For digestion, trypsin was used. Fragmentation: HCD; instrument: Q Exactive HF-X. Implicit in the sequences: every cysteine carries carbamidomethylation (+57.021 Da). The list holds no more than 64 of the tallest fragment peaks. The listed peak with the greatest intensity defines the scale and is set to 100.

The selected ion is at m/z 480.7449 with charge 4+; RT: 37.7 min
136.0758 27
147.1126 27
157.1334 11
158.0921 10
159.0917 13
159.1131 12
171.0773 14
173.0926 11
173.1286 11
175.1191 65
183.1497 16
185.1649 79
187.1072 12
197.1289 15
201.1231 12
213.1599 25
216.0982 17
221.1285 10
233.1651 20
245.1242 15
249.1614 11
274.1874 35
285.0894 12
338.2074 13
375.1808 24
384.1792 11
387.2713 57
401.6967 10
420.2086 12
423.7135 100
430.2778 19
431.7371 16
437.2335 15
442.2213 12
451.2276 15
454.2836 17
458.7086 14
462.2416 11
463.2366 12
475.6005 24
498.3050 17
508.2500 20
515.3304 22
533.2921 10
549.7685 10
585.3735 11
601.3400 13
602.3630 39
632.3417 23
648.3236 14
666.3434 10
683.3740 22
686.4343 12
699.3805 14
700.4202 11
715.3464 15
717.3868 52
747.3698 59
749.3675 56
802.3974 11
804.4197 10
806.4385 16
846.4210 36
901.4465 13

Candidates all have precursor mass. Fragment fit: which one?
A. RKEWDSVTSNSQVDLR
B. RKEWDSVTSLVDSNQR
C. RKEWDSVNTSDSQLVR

Answer: C

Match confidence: 99%
Fragment assignments: {"175.1191": "y1", "387.2713": "y3", "717.3868": "y6", "602.3630": "y5", "274.1874": "y2", "515.3304": "y4", "508.2500": "b8++", "498.3050": "y4-NH3", "451.2276": "b7++", "715.3464": "b5", "699.3805": "y6-H2O", "159.0917": "Imm-W", "901.4465": "b7", "442.2213": "b7-H2O++", "802.3974": "b6", "158.0921": "y1-NH3", "804.4197": "y7", "549.7685": "b9-H2O++", "401.6967": "b6++"}